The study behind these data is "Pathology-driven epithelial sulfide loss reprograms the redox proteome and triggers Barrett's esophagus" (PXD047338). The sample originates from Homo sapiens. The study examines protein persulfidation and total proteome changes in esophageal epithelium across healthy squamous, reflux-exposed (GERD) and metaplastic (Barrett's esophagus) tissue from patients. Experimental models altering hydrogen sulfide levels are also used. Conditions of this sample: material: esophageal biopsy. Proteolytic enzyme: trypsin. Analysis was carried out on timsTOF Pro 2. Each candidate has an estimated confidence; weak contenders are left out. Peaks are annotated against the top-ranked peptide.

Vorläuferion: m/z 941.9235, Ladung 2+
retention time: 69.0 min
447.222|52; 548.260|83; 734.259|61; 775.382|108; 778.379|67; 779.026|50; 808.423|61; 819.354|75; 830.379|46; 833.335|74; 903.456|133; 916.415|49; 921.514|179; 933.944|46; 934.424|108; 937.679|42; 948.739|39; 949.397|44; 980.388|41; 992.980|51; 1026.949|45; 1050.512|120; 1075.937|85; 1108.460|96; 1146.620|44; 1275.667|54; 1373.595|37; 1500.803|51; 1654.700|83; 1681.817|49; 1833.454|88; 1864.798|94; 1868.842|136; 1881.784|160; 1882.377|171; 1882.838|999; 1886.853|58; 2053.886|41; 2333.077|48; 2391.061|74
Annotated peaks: 447.222 (y4), 548.260 (y5), 734.259 (b6), 775.382 (y7), 819.354 (y14-NH3^2), 833.335 (b7), 903.456 (y8), 980.388 (b8), 1050.512 (y9), 1108.460 (b9), 1654.700 (y14), 1882.838 (p)
ID: VENM(ox)EDVFQNLTQDGK (good, 90%)
PTMs: oxidation on M4
Elemental formula: C78H123N21O31S
Calculated monoisotopic mass: 1881.8415 Da
Error: -4.8 ppm
Matched intensity: 49%
Source protein: Calpain-14 (CAPN14, A8MX76)